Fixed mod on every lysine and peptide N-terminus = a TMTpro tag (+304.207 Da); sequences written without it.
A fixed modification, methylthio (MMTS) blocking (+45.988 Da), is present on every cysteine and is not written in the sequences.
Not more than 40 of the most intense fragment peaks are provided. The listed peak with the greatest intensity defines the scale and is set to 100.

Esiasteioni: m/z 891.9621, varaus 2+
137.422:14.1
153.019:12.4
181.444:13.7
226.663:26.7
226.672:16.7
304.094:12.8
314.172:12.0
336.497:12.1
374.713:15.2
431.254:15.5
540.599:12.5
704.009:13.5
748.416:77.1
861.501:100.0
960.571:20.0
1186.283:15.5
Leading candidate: VTDGALVVVDCVSGV (prob. 0.60)
Peak identities: 861.50 b6 | 748.42 b5 | 960.57 b7 | 314.17 int(VVD)

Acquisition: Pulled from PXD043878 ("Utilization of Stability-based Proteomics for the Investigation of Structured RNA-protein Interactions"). The origin of the sample is Homo sapiens. The peptides result from digestion with trypsin. Which instrument and fragmentation? Orbitrap Exploris 480 and HCD.